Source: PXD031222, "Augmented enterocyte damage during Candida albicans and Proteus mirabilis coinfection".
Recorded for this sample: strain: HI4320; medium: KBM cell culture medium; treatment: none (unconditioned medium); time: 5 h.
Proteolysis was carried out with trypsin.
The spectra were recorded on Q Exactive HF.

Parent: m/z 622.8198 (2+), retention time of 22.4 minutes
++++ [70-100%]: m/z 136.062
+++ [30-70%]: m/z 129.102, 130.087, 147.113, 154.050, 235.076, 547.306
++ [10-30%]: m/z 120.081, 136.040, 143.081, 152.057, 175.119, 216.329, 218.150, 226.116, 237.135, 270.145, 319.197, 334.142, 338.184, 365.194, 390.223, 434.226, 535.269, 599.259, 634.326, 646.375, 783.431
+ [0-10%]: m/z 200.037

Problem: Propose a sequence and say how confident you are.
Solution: SM[Oxidation]VQHVIDTAK, high

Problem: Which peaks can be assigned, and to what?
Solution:
147.113  y1
218.150  y2
319.197  y3
434.226  y4
547.306  y5
646.375  y6
783.431  y7
235.076  b2
334.142  b3
599.259  b5
129.102  y1-H2O
130.087  y1-NH3
270.145  b3-CH4SO
634.326  b6-CH4SO
237.135  int. HV
365.194  int. VQH